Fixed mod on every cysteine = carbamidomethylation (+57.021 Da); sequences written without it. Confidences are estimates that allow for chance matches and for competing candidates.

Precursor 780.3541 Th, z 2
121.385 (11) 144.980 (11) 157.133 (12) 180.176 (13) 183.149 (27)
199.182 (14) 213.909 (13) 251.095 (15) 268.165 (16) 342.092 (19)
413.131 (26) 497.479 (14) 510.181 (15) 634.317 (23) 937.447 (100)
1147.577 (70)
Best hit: [-17.0265]-QDDAPLGVM[+15.9949]GAGSAGSK
Estimated confidence: fairly confident, 90%
Could also be: n/a
PTMs: cyclisation to pyroglutamate on the N-terminus and oxidation on M9; Molecular formula: C63H102N18O26S; Calculated monoisotopic mass: 1558.6933 Da; Precursor error: +0.2 ppm; Backbone bonds with an ion: 5 of 16; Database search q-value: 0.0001; Species: Trichoplusia ni; Precursor neutral mass: 1558.694 Da; Order not shown by the fragments: Q1-D3, G7-M9, G10-K17
Fragment matches:
y11 937.45
y13 1147.58
b4 413.13
y8 634.32
b3 342.09
int PLG 268.17
b5 510.18

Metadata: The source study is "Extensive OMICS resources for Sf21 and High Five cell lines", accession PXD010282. The study covers Spodoptera frugiperda and Trichoplusia ni. Conditions of this sample: strain: High Five; material: cells; extract: tryptic peptides, high pH reversed-phase prefractionated; method: MaxQuant Andromeda peak list, HCD FTMS. Enzymatic digestion was performed using trypsin. Fragments with a clear isotope pattern were recalculated as singly charged ions.